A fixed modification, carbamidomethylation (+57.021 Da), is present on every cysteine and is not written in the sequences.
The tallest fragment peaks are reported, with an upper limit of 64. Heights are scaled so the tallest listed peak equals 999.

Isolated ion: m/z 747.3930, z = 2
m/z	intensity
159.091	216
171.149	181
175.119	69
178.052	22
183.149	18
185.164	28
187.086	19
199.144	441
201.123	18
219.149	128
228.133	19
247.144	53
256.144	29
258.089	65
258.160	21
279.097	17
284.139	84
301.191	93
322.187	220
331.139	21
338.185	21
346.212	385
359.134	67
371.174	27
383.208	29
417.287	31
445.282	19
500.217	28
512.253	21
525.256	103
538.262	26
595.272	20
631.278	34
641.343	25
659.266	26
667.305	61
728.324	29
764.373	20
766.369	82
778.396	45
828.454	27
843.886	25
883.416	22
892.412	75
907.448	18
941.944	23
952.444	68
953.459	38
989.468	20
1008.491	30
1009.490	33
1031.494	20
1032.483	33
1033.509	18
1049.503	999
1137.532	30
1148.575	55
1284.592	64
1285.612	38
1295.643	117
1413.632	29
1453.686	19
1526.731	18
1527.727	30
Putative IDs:
- VVFVPWVETDFR (prob. 99%)
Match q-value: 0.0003
Residues whose order the peaks leave open: T9-D10
Assignments:
159.091	216	imm(W)
171.149	181	a2
175.119	69	y1
178.052	22	?
183.149	18	?
185.164	28	?
187.086	19	?
199.144	441	b2
201.123	18	?
219.149	128	int(VF-CO)
228.133	19	?
247.144	53	int(VF)
256.144	29	int(PW-CO)
258.089	65	?
258.160	21	?
279.097	17	?
284.139	84	int(PW)
301.191	93	?
322.187	220	y2
331.139	21	?
338.185	21	?
346.212	385	b3
359.134	67	?
371.174	27	?
383.208	29	int(VPW)
417.287	31	a4
445.282	19	b4
500.217	28	?
512.253	21	int(PWVE)
525.256	103	y8 2+
538.262	26	y4
595.272	20	?
631.278	34	?
641.343	25	?
659.266	26	?
667.305	61	y5
728.324	29	int(PWVETD)
764.373	20	?
766.369	82	y6
778.396	45	?
828.454	27	?
843.886	25	?
883.416	22	?
892.412	75	?
907.448	18	?
941.944	23	?
952.444	68	y7
953.459	38	?
989.468	20	?
1008.491	30	?
1009.490	33	?
1031.494	20	y8-H2O
1032.483	33	y8-NH3
1033.509	18	?
1049.503	999	y8
1137.532	30	?
1148.575	55	y9
1284.592	64	?
1285.612	38	?
1295.643	117	y10
1413.632	29	?
1453.686	19	?
1526.731	18	?
1527.727	30	?

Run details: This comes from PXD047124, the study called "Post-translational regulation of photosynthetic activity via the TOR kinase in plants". The biological source of the sample is Nicotiana benthamiana. The sample: material: leaf; treatment: biotin labelling; time: 30 min; extract: streptavidin enrichment of biotinylated proteins. Digestion protease: trypsin. Run on Q Exactive, fragmented with HCD.